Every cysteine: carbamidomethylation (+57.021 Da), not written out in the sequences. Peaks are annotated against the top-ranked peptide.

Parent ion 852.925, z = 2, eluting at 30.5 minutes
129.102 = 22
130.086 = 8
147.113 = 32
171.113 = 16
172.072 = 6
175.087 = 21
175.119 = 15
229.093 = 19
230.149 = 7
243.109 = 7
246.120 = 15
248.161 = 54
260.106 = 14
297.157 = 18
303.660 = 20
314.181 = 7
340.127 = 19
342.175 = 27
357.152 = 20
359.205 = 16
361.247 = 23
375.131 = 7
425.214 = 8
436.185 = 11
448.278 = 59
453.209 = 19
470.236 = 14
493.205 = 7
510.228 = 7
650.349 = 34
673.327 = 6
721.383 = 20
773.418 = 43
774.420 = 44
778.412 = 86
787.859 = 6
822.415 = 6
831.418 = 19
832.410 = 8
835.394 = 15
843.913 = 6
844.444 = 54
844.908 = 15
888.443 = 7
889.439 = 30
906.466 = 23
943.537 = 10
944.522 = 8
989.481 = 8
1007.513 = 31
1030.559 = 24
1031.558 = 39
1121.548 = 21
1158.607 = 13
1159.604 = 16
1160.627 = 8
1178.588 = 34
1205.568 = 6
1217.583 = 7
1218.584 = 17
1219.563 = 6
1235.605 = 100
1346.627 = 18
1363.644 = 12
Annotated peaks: 147.113 y1 +K | 248.161 y2 +T | 361.247 y3 +L | 448.278 y4 +S | 650.349 y5 +W[Oxidation] | 721.383 y6 +A | 778.412 y7 +G | 906.466 y8 +Q | 1007.513 y9 +T | 1121.548 y10 +N | 1178.588 y11 +G | 1235.605 y12 +G | 1363.644 y13 +Q | 171.113 b2 +IG | 342.175 b4 +GN | 470.236 b5 +Q | 129.102 y1-H2O | 130.086 y1-NH3 | 230.149 y2-H2O | 888.443 y8-H2O | 889.439 y8-NH3 | 1217.583 y12-H2O | 1218.584 y12-NH3 | 1346.627 y13-NH3 | 673.327 y13-H2O++ | 787.859 y16-NH3++ | 453.209 b5-NH3 | 510.228 b6-NH3 | 314.181 a4 | 843.913 precursor-H2O++ | 172.072 GN internal | 229.093 GGN internal | 243.109 NQ internal | 357.152 GGNQ internal
ID: IGGNQGGNTQGAW[Oxidation]SLTK
Match confidence: fairly confident, 90%
Modifications: oxidation on W13 | Elemental formula: C71H113N23O26 | Explained intensity: 61% | Cleavages seen: 14 of 16 | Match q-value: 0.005 | Residues whose order the peaks leave open: I1-G2, G3-N4

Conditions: Biological source: Burkholderia sp. H5.7(2011). Digestion was done with trypsin. The mass spectrometer was Q Exactive.